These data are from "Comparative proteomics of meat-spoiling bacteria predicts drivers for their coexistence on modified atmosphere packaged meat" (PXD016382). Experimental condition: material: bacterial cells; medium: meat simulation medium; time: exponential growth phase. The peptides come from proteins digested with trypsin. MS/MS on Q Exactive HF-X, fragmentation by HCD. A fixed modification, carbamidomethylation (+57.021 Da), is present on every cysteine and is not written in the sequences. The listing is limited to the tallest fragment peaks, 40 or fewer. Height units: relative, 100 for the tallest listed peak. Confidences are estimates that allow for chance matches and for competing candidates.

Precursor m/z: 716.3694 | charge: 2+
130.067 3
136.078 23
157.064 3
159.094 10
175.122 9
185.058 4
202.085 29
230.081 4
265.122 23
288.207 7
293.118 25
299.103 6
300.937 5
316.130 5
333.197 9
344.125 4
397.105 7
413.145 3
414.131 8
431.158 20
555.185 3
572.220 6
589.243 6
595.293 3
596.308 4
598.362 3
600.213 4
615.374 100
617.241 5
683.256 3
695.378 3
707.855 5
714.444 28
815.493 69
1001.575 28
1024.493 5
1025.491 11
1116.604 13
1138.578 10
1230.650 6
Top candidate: SNNDWTVPMVIR
Est. probability: 99%
Chemical formula: C62H98N18O19S
Calculated monoisotopic mass: 1430.6976 Da
Explained intensity: 71%
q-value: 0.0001
Measured neutral mass: 1430.724 Da
What each peak is:
130.067 3 n/a
136.078 23 n/a
157.064 3 n/a
159.094 10 immonium W
175.122 9 y1
185.058 4 b2-NH3
202.085 29 b2
230.081 4 int ND
265.122 23 n/a
288.207 7 y2
293.118 25 n/a
299.103 6 b3-NH3
300.937 5 n/a
316.130 5 b3
333.197 9 n/a
344.125 4 int NND
397.105 7 n/a
413.145 3 b4-H2O
414.131 8 b4-NH3
431.158 20 b4
555.185 3 n/a
572.220 6 n/a
589.243 6 a5
595.293 3 n/a
596.308 4 n/a
598.362 3 n/a
600.213 4 b5-NH3
615.374 100 y5
617.241 5 b5
683.256 3 n/a
695.378 3 n/a
707.855 5 precursor-NH3²⁺
714.444 28 y6
815.493 69 y7
1001.575 28 y8
1024.493 5 n/a
1025.491 11 n/a
1116.604 13 y9
1138.578 10 n/a
1230.650 6 y10